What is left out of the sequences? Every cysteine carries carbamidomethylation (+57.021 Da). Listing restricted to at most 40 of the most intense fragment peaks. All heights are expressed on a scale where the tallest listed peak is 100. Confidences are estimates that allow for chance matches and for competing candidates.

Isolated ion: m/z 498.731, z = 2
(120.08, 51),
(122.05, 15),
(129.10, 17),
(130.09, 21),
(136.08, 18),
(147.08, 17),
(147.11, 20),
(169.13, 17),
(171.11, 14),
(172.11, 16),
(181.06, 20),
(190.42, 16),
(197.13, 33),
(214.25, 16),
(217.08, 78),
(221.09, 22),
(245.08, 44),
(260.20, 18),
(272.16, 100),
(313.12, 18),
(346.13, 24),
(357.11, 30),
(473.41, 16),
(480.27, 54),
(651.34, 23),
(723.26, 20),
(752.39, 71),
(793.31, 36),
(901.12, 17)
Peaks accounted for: y1 = 147.11; y2 = 260.20; y5 = 651.34; y6 = 752.39; b2 = 245.08; b3 = 346.13; y1-H2O = 129.10; y1-NH3 = 130.09; a2 = 217.08; immonium F = 120.08
Possible peptides:
- DETDEFLK [almost certain, 98%]
Modified residues: none
Theoretical neutral mass: 995.4448 Da
Explained intensity: 43%
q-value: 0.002
From protein: 2,3-bisphosphoglycerate-independent phosphoglycerate mutase (AO090005001300, Q2UQD0)
Position in protein: 237-244
Species: Aspergillus oryzae
Neutral mass: 995.447 Da
Order not fixed by the main ion series: D1-E2, D4-F6

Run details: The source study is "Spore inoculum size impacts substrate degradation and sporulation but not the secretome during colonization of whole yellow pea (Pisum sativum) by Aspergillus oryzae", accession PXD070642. Species in the dataset: Lathyrus oleraceus and Aspergillus oryzae RIB40. Sample conditions: material: aqueous extract of colonized pea; time: 7 days; medium: whole yellow pea (solid-state fermentation). Protease used: trypsin. Tandem mass spectra were obtained on Orbitrap Exploris 480.